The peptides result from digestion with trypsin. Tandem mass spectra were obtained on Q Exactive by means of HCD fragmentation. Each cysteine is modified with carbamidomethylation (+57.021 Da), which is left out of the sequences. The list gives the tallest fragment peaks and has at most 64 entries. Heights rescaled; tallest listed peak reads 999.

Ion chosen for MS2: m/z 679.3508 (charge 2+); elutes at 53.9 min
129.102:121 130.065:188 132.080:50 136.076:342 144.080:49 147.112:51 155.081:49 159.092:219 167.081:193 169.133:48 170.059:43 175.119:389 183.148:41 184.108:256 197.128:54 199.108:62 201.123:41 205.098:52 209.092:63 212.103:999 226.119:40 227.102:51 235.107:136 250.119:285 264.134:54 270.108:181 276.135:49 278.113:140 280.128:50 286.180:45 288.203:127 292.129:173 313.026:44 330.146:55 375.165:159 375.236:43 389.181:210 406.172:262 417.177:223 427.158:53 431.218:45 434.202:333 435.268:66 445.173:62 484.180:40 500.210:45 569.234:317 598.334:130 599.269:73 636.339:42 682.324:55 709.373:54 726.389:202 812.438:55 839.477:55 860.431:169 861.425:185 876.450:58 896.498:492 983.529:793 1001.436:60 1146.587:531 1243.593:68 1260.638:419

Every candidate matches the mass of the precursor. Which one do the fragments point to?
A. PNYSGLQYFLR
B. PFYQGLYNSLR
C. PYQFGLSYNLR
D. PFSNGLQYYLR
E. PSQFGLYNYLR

Final answer: A, PNYSGLQYFLR.

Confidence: 99%
Fragment annotation:
ion	m/z
y_1 +R	175.119
y_2 +L	288.203
y_3 +F	435.268
y_4 +Y	598.334
y_5 +Q	726.389
y_6 +L	839.477
y_7 +G	896.498
y_8 +S	983.529
y_9 +Y	1146.587
y_10 +N	1260.638
b_2 +PN	212.103
b_3 +Y	375.165
b_4-NH3	445.173
a_2	184.108
internal NY-CO	250.119
internal QY-CO	264.134
internal NY	278.113
internal QY	292.129
immonium Y	136.076